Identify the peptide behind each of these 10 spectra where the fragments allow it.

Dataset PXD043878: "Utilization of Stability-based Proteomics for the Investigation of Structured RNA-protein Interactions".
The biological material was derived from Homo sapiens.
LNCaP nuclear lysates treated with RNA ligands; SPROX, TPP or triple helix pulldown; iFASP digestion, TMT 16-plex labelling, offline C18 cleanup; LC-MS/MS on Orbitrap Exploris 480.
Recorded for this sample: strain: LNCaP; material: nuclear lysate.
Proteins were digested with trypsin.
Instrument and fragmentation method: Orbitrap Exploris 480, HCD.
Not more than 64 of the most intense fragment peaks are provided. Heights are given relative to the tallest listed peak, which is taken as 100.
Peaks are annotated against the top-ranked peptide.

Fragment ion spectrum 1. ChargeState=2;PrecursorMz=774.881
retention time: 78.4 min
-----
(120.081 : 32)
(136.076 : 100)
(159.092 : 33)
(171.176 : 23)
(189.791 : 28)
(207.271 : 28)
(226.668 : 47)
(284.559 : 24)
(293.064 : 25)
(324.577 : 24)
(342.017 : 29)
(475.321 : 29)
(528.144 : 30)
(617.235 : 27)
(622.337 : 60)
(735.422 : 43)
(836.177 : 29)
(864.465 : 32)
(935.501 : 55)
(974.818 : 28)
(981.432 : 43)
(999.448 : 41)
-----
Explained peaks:
622.34	b3 +[TMTpro]-EST
735.42	b4 +L
864.47	b5 +E
935.50	b6 +A
136.08	Y immonium
Match: [TMTpro]-ESTLEAIGYIC[Methylthio]
Reliability: 65%

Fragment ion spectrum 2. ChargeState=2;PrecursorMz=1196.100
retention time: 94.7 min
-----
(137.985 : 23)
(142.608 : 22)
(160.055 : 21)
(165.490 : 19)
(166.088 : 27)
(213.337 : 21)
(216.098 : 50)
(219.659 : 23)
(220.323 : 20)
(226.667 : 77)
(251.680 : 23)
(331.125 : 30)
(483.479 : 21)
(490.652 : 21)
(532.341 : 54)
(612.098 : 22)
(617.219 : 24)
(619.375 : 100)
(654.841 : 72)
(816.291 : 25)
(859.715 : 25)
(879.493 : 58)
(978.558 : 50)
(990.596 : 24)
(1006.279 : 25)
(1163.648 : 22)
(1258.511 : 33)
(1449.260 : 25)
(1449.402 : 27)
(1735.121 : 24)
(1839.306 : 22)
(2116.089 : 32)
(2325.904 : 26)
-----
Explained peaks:
166.09	y1 +F
532.34	b2 +[TMTpro]-NL
619.38	b3 +S
879.49	b5 +PY
978.56	b6 +V
331.13	internal-SNE
Match: [TMTpro]-NLSPYVSNELLEEAFSQF
Reliability: 90%

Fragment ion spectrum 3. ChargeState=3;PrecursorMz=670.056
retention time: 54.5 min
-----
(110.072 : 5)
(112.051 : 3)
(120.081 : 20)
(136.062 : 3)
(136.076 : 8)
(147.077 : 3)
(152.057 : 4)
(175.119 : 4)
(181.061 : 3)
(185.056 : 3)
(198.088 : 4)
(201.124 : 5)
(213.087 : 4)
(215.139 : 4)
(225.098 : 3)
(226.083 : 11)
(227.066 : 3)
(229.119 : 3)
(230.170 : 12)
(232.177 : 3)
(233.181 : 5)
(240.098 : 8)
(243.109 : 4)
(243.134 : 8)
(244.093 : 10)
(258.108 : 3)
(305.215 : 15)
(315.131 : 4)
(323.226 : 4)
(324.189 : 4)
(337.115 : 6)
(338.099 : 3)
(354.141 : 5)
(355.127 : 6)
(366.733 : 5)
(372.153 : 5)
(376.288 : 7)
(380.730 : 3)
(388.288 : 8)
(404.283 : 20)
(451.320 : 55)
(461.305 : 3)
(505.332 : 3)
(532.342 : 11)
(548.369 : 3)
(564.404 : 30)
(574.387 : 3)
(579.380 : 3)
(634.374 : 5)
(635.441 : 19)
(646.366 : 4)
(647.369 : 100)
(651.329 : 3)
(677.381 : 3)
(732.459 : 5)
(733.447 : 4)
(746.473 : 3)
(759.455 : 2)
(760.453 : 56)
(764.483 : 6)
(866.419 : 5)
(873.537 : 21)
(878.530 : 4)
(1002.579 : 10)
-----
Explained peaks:
451.32	y1 +K[TMTpro]
564.40	y2 +L
635.44	y3 +A
764.48	y4 +E
878.53	y5 +N
404.28	b1 +[TMTpro]-V
532.34	b2 +Q
647.37	b3 +D
760.45	b4 +I
873.54	b5 +L
1002.58	b6 +E
746.47	y4-H2O
376.29	a1
732.46	a4
201.12	internal-DI-CO
215.14	internal-LE-CO
229.12	internal-DI
240.10	internal-EQ-H2O
243.11	internal-QN
243.13	internal-LE
244.09	internal-QD
258.11	internal-EQ
315.13	internal-NEA
354.14	internal-EQN-H2O
372.15	internal-EQN
305.22	cleaved tag
Match: [TMTpro]-VQDILEQNEALK[TMTpro]
Reliability: 99%

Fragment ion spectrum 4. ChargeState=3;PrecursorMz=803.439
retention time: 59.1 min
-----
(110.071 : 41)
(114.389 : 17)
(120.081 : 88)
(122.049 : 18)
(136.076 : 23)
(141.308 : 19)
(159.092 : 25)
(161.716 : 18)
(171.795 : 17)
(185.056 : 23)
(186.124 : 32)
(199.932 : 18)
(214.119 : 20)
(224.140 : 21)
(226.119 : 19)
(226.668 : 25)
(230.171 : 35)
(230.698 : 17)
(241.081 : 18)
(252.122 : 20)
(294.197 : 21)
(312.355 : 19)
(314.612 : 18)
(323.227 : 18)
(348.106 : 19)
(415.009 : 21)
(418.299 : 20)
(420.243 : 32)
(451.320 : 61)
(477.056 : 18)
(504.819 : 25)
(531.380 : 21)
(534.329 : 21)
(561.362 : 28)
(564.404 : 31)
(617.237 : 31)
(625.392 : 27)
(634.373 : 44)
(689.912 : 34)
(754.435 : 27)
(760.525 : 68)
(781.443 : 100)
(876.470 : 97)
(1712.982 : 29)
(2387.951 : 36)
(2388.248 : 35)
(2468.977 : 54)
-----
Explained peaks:
420.24	b1 +[TMTpro]-D
504.82	b4++ +K[TMTpro]GV
561.36	b5++ +L
625.39	b6++ +Q
689.91	b7++ +E
754.44	b8++ +E
876.47	b10++ +ED
214.12	y2-H2O
Match: [TMTpro]-DK[TMTpro]GVLQEEEDVLVNVN
Reliability: 90%

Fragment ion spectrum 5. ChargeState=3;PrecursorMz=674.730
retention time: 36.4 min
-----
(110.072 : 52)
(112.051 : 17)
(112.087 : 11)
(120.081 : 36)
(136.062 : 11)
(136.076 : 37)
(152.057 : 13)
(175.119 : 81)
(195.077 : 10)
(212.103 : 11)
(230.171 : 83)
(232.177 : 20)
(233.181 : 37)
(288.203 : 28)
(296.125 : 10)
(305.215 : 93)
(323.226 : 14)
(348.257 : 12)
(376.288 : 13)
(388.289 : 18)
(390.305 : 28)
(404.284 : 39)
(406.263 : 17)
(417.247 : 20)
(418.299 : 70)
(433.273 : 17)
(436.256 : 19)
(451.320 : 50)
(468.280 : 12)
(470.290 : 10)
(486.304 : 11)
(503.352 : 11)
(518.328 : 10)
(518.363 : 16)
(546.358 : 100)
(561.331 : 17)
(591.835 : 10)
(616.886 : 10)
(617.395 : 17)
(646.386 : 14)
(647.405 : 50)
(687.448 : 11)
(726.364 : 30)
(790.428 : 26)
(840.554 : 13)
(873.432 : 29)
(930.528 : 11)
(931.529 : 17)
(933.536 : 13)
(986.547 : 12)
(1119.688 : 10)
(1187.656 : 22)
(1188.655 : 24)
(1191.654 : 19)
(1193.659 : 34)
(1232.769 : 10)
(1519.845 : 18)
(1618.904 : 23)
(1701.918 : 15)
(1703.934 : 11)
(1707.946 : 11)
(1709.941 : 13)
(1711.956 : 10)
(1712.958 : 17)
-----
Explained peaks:
175.12	y1 +R
1119.69	y7
1232.77	y8 +L
616.89	y8++
1519.85	y11 +GDD
1618.90	y12 +V
404.28	b1 +[TMTpro]-V
503.35	b2 +V
790.43	b5 +GDD
687.45	y3-NH3
986.55	b7-H2O
376.29	a1
112.09	R-NH3 immonium
305.22	cleaved tag
Match: [TMTpro]-VVGDDLTVTNPK[TMTpro]R
Reliability: 60%

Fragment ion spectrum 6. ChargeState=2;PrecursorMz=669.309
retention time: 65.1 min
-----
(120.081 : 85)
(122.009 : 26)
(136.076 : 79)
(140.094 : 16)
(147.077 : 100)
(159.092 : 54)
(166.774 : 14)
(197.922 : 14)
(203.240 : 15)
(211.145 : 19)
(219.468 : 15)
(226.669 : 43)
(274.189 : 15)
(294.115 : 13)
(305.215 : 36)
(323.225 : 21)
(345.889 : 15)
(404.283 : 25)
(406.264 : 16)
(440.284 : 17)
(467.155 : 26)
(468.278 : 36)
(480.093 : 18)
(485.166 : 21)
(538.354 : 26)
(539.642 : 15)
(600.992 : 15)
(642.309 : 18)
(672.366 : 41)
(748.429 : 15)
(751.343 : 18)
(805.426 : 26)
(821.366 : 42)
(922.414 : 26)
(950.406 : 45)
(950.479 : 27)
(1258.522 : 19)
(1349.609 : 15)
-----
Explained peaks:
147.08	y1 +Q
468.28	b1 +[TMTpro]-Y
672.37	b3 +FG
821.37	b4 +C[Methylthio]
950.41	b5 +E
440.28	a1
922.41	a5
120.08	F immonium
136.08	Y immonium
305.22	cleaved tag
Match: [TMTpro]-YFGC[Methylthio]ELGAQ
Reliability: 98%

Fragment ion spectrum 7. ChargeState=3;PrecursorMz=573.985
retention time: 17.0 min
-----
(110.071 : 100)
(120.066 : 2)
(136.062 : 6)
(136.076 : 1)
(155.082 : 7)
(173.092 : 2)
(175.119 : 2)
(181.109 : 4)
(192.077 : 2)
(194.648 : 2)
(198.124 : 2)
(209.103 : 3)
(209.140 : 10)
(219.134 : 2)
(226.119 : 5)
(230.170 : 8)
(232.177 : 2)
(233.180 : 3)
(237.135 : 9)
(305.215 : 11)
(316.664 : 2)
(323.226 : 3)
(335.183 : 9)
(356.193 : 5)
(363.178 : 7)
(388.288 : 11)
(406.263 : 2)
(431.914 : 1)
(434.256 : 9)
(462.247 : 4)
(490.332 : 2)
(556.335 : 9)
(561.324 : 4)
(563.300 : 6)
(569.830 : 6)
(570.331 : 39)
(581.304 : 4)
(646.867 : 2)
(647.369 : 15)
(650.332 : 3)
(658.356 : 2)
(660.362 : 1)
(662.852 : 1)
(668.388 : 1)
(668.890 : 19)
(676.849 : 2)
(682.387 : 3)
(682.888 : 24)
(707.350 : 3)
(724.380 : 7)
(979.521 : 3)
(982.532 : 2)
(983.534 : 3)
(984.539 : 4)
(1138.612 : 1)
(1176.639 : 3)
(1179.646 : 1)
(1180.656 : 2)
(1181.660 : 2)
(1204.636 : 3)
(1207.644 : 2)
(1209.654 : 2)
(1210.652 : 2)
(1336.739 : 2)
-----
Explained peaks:
120.07	y1 +T
219.13	y2 +V
356.19	y3 +H
581.30	y6 +PGA
434.26	b1 +[TMTpro]-E
563.30	b2 +E
650.33	b3 +S
707.35	b4 +G
570.33	b5++ +K[TMTpro]
647.37	b7++ +PG
682.89	b8++ +A
561.32	b5-H2O++
406.26	a1
155.08	internal-PG
181.11	internal-AH-CO
209.10	internal-AH
209.14	internal-HV-CO
226.12	internal-PGA
237.14	internal-HV
363.18	internal-PGAH
462.25	internal-PGAHV
490.33	internal-GK[TMTpro]
110.07	H immonium
305.22	cleaved tag
Match: [TMTpro]-EESGK[TMTpro]PGAHVT
Reliability: 99%

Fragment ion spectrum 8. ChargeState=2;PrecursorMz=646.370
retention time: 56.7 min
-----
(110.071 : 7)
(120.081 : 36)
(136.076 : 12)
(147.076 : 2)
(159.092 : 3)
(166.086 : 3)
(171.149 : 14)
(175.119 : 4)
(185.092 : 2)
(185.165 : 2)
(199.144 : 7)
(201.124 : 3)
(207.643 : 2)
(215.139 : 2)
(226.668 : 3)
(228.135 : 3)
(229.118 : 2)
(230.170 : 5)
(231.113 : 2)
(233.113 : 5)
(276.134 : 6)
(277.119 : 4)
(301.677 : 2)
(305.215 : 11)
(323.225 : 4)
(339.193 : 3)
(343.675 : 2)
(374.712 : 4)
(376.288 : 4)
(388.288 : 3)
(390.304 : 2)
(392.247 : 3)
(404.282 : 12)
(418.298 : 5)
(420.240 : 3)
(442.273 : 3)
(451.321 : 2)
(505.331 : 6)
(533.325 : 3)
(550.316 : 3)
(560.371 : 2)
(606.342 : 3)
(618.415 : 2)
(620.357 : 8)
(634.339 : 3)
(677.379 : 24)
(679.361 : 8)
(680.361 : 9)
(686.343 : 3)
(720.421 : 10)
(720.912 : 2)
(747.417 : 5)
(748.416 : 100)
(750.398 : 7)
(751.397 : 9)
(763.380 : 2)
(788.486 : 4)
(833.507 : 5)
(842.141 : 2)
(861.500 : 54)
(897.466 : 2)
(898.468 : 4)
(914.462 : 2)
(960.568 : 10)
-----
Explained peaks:
233.11	y2 +VD
404.28	b1 +[TMTpro]-V
505.33	b2 +T
620.36	b3 +D
677.38	b4 +G
748.42	b5 +A
861.50	b6 +L
960.57	b7 +V
376.29	a1
720.42	a5
833.51	a6
171.15	internal-VV-CO
199.14	internal-VV
305.22	cleaved tag
Match: [TMTpro]-VTDGALVVVD
Reliability: 99%

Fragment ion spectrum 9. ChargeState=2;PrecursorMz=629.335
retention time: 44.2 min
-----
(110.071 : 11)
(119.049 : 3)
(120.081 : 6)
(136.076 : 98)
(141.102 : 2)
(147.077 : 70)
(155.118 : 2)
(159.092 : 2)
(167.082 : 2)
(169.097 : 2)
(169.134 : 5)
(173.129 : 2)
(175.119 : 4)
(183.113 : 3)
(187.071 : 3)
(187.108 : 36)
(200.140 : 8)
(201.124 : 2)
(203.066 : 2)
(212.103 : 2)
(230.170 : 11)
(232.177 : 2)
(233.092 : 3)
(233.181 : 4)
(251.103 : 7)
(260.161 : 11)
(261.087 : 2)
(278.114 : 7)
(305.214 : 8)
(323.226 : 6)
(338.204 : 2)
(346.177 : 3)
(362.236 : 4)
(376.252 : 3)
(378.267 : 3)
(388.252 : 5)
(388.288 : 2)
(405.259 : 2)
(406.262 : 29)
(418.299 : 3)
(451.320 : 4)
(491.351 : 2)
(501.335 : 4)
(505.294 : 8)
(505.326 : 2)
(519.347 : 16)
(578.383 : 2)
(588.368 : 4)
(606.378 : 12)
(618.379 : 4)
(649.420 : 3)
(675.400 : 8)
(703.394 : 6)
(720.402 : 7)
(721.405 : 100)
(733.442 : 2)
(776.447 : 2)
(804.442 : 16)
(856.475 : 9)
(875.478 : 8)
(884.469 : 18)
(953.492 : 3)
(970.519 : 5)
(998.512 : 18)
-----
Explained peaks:
147.08	y1 +Q
260.16	y2 +I
406.26	b1 +[TMTpro]-T
519.35	b2 +L
606.38	b3 +S
721.41	b4 +D
884.47	b5 +Y
998.51	b6 +N
501.34	b2-H2O
588.37	b3-H2O
703.39	b4-H2O
378.27	a1
491.35	a2
578.38	a3
856.48	a5
970.52	a6
173.13	internal-LS-CO
183.11	internal-LS-H2O
201.12	internal-LS
203.07	internal-SD
278.11	internal-YN
136.08	Y immonium
305.21	cleaved tag
Match: [TMTpro]-TLSDYNIQ
Reliability: 99%

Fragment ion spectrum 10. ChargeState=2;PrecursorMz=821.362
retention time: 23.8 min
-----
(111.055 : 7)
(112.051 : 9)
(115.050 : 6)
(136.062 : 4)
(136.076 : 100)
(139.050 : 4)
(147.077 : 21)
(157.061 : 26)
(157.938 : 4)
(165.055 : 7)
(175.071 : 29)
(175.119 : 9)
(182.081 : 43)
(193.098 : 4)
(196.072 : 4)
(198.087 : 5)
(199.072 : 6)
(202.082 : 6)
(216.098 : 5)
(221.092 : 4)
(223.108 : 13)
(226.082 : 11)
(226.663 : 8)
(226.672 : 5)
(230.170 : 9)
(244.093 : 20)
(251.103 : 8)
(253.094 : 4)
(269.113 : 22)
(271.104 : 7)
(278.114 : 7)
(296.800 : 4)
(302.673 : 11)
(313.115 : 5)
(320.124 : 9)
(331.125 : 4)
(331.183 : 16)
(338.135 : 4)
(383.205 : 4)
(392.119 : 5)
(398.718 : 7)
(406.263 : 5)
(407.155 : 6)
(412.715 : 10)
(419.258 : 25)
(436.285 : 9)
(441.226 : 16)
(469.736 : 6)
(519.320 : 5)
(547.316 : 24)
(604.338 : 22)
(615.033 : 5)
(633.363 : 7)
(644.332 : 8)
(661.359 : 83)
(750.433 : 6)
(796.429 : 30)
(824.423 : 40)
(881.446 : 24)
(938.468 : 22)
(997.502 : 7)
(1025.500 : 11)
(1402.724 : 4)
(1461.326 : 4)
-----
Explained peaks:
182.08	y1 +Y
269.11	y2 +S
419.26	b1 +[TMTpro]-N
547.32	b2 +Q
604.34	b3 +G
661.36	b4 +G
824.42	b5 +Y
881.45	b6 +G
938.47	b7 +G
1025.50	b8 +S
251.10	y2-H2O
338.14	y3-H2O
644.33	b4-NH3
519.32	a2
633.36	a4
796.43	a5
997.50	a8
115.05	internal-GG
147.08	internal-SS-CO
157.06	internal-SS-H2O
175.07	internal-SS
193.10	internal-GY-CO
202.08	internal-GGS
221.09	internal-GY
278.11	internal-GGY
136.08	Y immonium
Match: [TMTpro]-NQGGYGGSSSSSSY
Reliability: 99%